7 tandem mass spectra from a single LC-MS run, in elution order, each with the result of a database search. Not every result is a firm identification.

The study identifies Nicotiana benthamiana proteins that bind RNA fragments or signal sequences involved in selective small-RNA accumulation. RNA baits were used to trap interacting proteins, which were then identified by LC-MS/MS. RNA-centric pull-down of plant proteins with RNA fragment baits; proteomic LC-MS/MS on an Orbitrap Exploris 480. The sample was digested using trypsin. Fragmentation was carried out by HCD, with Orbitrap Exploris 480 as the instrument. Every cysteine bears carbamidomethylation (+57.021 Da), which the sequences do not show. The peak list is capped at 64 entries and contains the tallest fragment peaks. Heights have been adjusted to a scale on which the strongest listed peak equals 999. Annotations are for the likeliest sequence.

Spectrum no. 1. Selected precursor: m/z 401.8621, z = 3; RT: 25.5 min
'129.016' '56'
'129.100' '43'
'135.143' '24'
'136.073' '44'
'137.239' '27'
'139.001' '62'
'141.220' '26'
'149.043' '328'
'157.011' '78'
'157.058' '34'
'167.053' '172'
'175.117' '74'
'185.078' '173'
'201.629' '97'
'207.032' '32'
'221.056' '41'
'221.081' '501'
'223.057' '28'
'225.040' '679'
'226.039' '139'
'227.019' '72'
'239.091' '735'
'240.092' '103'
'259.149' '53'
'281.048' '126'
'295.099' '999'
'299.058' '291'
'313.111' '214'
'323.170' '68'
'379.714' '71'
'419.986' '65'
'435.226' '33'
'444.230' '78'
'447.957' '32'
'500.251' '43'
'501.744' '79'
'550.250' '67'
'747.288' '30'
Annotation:
175.117 y(1)
201.629 y(3)++
323.170 y(5)++
379.714 y(6)++
435.226 y(7)-H2O++
444.230 y(7)++
500.251 y(4)-NH3
501.744 y(8)++
550.250 y(9)-NH3++
Candidate: SNDELQDARR (90%)
Bond coverage: 6 of 9 | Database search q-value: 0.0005

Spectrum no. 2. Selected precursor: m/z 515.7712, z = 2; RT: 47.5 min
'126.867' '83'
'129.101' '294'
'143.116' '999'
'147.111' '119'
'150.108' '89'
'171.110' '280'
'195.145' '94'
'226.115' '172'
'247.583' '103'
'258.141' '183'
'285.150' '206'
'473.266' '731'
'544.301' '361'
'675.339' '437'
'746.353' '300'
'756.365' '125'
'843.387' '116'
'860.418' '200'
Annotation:
129.101 y(1)-H2O
143.116 a(2)
147.111 y(1)
171.110 b(2)
226.115 int PQ
285.150 b(3)
473.266 y(4)
544.301 y(5)
675.339 y(6)
843.387 y(8)-NH3
860.418 y(8)
Candidate: GINAMAPQTK (99%)
Bond coverage: 6 of 9 | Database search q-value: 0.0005

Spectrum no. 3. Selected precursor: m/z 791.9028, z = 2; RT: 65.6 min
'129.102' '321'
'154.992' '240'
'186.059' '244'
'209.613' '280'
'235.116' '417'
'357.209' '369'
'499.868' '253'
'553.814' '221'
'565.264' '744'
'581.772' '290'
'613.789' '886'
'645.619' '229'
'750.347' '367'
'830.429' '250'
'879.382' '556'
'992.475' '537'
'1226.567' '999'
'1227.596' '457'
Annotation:
235.116 int PH
357.209 b(3)
565.264 y(10)++
613.789 y(11)++
750.347 y(7)
879.382 y(8)
992.475 y(9)
1226.567 y(11)
Candidate: KLDPHIEEQFGGGR (90%)
Bond coverage: 5 of 13 | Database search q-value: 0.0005

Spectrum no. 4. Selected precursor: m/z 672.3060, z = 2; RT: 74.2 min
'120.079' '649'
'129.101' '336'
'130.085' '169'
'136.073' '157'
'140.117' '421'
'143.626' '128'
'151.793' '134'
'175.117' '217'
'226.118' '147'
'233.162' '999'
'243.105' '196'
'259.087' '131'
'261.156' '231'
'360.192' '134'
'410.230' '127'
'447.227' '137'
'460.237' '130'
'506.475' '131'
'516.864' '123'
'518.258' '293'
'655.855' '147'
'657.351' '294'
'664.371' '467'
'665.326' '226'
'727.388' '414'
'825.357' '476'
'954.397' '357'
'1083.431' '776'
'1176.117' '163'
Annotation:
120.079 imm F
175.117 y(1)
233.162 a(2)
259.087 int EE
261.156 b(2)
360.192 y(3)
447.227 y(4)
518.258 y(5)
665.326 y(6)
825.357 y(7)
954.397 y(8)
1083.431 y(9)
Candidate: FIEECFASANR (99%)
Bond coverage: 8 of 10 | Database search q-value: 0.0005

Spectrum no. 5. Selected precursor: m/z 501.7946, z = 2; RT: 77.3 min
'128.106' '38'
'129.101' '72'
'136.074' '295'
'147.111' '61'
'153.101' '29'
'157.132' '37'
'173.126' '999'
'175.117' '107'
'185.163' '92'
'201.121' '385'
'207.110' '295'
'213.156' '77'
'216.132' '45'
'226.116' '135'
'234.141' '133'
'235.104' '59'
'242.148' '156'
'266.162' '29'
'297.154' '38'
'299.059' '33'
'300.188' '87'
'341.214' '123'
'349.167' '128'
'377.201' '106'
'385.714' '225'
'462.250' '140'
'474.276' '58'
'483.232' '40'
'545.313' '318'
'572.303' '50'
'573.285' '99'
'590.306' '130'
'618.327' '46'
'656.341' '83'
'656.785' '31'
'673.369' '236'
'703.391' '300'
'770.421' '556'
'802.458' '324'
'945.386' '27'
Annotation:
129.101 y(1)-H2O
147.111 y(1)
173.126 a(2)
185.163 int IV-CO
201.121 b(2)
213.156 int IV
216.132 y(2)-H2O
234.141 y(2)
242.148 int LQ
300.188 b(3)
341.214 int VLQ
349.167 y(3)
462.250 y(4)
572.303 y(5)-H2O
573.285 y(5)-NH3
590.306 y(5)
703.391 y(6)
802.458 y(7)
Candidate: SIVLQIDSK (99%)
Bond coverage: 7 of 8 | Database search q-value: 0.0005
Likely also present: AYPQAWIR, charge 2, m/z 502.77; its peaks: y(1) 175.117, b(2) 235.104, y(3) 474.276, y(4) 545.313, y(5) 673.369, y(6) 770.421

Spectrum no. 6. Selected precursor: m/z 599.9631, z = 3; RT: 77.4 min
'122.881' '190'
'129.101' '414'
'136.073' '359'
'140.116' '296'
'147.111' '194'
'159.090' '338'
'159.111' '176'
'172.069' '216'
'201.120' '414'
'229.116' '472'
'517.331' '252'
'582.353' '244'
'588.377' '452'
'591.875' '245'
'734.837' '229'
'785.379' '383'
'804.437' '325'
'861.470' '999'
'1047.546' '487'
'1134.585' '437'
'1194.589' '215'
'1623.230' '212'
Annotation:
129.101 y(1)-H2O
136.073 imm Y
147.111 y(1)
159.090 imm W
172.069 int GN
201.120 a(2)
229.116 b(2)
588.377 y(5)
785.379 y(14)++
861.470 y(8)
1047.546 y(9)
1134.585 y(10)
Candidate: LDTGNYSWGSEAITRK (45%); LDTGNYSWGSEALTRK (45%)

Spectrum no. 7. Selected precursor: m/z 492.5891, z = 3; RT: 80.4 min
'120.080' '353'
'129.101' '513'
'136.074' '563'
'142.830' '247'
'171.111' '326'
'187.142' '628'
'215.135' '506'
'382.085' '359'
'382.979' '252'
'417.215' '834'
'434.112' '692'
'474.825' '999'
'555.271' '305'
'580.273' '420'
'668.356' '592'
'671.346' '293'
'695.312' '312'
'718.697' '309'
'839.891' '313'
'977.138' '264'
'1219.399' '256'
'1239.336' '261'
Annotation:
136.074 imm Y
417.215 y(4)
555.271 b(5)
580.273 y(5)
668.356 b(6)
695.312 y(6)
Candidate: KPDVDILDYGANR (90%)
Bond coverage: 5 of 12 | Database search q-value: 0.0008